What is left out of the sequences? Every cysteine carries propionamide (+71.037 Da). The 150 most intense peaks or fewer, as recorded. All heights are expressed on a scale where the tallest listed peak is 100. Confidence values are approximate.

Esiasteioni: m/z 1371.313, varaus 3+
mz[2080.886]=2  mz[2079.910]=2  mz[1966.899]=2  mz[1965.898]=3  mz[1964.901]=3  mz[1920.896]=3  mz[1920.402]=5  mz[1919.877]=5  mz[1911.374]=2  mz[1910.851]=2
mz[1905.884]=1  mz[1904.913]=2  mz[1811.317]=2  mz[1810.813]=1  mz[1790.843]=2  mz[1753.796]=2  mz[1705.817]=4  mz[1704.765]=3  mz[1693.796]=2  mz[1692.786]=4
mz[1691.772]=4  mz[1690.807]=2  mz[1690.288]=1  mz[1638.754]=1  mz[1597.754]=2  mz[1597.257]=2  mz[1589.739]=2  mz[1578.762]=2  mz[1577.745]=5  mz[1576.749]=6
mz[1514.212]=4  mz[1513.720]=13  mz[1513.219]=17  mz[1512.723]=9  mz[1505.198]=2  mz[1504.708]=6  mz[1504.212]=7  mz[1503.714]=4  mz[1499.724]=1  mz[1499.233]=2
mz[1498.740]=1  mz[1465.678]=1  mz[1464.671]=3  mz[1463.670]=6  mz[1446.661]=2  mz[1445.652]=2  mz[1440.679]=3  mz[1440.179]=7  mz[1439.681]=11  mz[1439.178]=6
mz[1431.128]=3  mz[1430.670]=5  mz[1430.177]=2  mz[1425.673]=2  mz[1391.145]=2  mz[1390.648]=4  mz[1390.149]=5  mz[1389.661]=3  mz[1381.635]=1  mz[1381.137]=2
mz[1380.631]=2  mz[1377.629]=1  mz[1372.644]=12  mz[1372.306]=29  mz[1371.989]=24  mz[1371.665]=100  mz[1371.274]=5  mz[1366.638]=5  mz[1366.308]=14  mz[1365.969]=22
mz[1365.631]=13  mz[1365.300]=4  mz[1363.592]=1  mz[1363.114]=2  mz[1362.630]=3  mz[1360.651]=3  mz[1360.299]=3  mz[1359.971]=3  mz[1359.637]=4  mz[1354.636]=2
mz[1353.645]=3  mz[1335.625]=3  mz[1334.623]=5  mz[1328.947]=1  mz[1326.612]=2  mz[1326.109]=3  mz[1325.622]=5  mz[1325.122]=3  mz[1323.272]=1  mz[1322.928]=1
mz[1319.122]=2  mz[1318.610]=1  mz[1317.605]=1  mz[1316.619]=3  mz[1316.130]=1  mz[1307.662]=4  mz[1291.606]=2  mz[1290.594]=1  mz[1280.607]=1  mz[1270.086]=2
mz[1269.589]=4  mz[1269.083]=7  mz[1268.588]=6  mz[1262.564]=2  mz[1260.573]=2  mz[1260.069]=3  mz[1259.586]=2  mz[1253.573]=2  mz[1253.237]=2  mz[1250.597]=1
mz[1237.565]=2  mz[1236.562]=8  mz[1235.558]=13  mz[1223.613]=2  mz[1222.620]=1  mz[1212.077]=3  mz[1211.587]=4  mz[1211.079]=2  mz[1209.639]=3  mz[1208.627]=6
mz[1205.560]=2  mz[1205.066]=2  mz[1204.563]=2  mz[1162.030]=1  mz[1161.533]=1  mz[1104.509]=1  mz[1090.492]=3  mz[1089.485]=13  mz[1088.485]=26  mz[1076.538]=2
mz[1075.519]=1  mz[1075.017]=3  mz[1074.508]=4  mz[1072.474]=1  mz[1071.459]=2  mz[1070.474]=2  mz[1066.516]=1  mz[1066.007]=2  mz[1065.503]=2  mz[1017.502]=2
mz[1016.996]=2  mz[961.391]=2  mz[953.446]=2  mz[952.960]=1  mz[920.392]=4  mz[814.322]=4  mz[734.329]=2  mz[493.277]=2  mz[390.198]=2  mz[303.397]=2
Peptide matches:
1) EILHNTEKEQHTEDTVKDCVDIEVFPAGENTEDQK [very high]
Mods: only the fixed ones | Chemical formula: C173H271N47O67S | Bonds covered: 18 of 34 | Observed mass: 4110.917 Da
Ion assignments: 1088.485 y10 | 1365.969 prec-NH3 3+ iso1 | 1513.219 b25 2+ iso1 | 1366.308 prec-NH3 3+ iso2 | 1365.631 prec-NH3 3+ | 1513.720 b25 2+ iso2 | 1235.558 y11 | 1089.485 y10 iso1 | 1439.681 b24 2+ iso1 | 1512.723 b25 2+ | 1236.562 y11 iso1 | 1440.179 b24 2+ iso2 | 1504.212 b25-H2O 2+ iso1 | 1269.083 b21 2+ iso1 | 1268.588 b21 2+ | 1439.178 b24 2+ | 1463.670 y13 | 1504.708 b25-H2O 2+ iso2 | 1576.749 y14 | 1325.622 b22 2+ iso1 | 1366.638 prec-NH3 3+ iso3 | 1430.670 b24-NH3 2+ | 1577.745 y14 iso1 | 1334.623 y12 | 1514.212 b25 2+ iso3 | 1269.589 b21 2+ iso2 | 1692.786 y15 iso1 | 920.392 y8 | 1503.714 b25-H2O 2+ | 1691.772 y15 | 1365.300 prec-H2O 3+ | 1211.587 b20 2+ iso1 | 1074.508 b18 2+ | 1335.625 y12 iso1 | 1389.661 b23 2+ | 1464.671 y13 iso1 | 1325.122 b22 2+ | 1075.017 b18 2+ iso1 | 1090.492 y10 iso2 | 1965.898 y17 iso1 | 1260.069 b21-NH3 2+ | 1704.765 b14 | 1316.619 y12-H2O | 1440.679 b24 2+ iso3 | 1964.901 y17 | 1430.177 b24-H2O 2+ | 1205.560 y21 2+ iso2 | 734.329 y6 | 1237.565 y11 iso2 | 1071.459 y10-NH3 | 1381.137 b23-H2O 2+ iso1 | 1270.086 b21 2+ iso3 | 2079.910 y18 | 1380.631 b23-H2O 2+ | 1205.066 y21 2+ iso1 | 1904.913 b16 | 1505.198 b25-H2O 2+ iso3 | 1910.851 b33-NH3 2+ | 1445.652 y25 2+ | 390.198 y3 | 1066.007 b18-H2O 2+ iso1 | 1065.503 b18-H2O 2+ | 1204.563 y21 2+ | 1259.586 b21-H2O 2+ | 1693.796 y15 iso2 | 1017.502 b17 2+ iso1 | 493.277 b4 | 1016.996 b17 2+ | 1070.474 y10-H2O | 1790.843 y16 | 1211.079 b20 2+ | 1589.739 b13 | 1076.538 b9-H2O | 1966.899 y17 iso2 | 1260.573 b21-NH3 2+ iso1 | 1578.762 y14 iso2 | 1075.519 b18 2+ iso2 | 1316.130 b22-H2O 2+ | 952.960 b16 2+ | 1381.635 b23-H2O 2+ iso2 | 1290.594 y33 3+ | 1162.030 b19 2+ iso1 | 1318.610 y12-NH3 iso1 | 1317.605 y12-NH3 | 1465.678 y13 iso2 | 1066.516 b18-H2O 2+ iso2 | 1222.620 b10 | 1104.509 y19 2+ | 1161.533 b19 2+

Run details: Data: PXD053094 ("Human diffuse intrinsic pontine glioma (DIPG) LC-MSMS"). The sample was taken from Homo sapiens. The sample: material: anti-Flag immunoprecipitate from whole-cell lysate; extract: Flag affinity pull-down, SDS-PAGE gel bands. Peptides were produced with trypsin as the protease. MS2 spectra: HCD, acquired on Q Exactive HF.